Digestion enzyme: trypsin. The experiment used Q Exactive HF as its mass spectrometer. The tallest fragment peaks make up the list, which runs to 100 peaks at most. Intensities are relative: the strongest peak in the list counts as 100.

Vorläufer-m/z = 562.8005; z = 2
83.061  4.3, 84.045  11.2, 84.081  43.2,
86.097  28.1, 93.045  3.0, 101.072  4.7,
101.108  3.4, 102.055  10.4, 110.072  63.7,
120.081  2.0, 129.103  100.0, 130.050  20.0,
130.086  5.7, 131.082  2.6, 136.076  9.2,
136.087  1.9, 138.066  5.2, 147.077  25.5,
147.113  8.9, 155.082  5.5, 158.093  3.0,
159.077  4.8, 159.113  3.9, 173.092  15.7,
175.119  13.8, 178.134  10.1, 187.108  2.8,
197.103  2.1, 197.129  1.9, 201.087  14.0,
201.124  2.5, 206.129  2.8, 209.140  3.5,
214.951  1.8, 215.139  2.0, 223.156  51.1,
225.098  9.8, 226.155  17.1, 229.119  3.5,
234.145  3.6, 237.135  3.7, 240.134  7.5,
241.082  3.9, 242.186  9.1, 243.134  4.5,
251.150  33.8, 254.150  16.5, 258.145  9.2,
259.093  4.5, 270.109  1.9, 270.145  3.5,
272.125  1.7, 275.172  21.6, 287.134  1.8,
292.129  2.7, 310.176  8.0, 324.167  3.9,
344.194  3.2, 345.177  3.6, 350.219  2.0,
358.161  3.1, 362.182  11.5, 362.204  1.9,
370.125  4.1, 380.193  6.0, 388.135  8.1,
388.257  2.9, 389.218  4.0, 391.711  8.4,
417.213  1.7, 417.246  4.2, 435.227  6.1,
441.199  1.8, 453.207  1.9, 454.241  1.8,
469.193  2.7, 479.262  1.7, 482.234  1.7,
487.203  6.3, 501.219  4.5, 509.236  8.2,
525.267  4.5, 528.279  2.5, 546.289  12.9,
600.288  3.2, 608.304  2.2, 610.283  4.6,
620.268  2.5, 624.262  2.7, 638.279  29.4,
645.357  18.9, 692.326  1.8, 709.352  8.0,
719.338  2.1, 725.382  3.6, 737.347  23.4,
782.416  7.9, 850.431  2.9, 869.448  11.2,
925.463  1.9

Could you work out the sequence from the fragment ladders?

The precursor ion (m/z 562.8005, charge 2+) has a neutral mass of 1123.586 Da.

With water plus a proton (19.018) as the starting point, the y ladder from the C-terminus reads:
y1 147.077: +128.059 = Q
y2 275.172: +128.095 = K
y3 388.257: +113.085 = L/I
Subtracting the last y ion from MH+: 736.34 = a gap of unknown composition

b series from the N-terminal end, starting value H+ (1.007):
b2 251.150: +250.143 = a mass that would fit H + L/I
b3 380.193: +129.043 = E
b4 509.236: +129.043 = E
b5 638.279: +129.043 = E
b6 737.347: +99.068 = V
b7 850.431: +113.084 = L/I
MH+ - H2O - last b ion: 256.15 = a mass that would fit K + Q

Together the steps give [250.143 Da]EEEVLKQ, with each open stretch written as its mass. Mass does not tell L from I, so L stands for either.

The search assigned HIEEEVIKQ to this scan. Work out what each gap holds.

Gap 250.143 -> HI (250.143)
Calculated mass 1123.587 Da; observed 1123.586 Da.

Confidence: 99%
Fragment annotation: immonium H (110.072) | a2 (223.156) | immonium K-NH3 (84.081) | b2 (251.150) | b5 (638.279) | immonium L/I (86.097) | y1 (147.077) | b6 (737.347) | y2 (275.172) | y1-NH3 (130.050) | b3-H2O (362.182) | immonium E-H2O (84.045) | immonium E (102.055) | y2-NH3 (258.145) | b4 (509.236) | internal EEE (388.135) | a6 (709.352) | internal EEEV (487.203) | b3 (380.193) | immonium Q (101.072) | a5 (610.283) | internal IEEE (501.219) | internal EEE-H2O (370.125) | immonium K (101.108) | internal EEV (358.161) | b7 (850.431) | y3 (388.257) | b5-H2O (620.268) | b6-H2O (719.338)
Likely co-fragmented peptide: AEAESLYQSK, charge 2, m/z 563.28; its peaks: y1 (147.113) | b2 (201.087) | y2 (234.145) | b3 (272.125) | y3 (362.204) | y4 (525.267) | y6 (725.382) | y8 (925.463)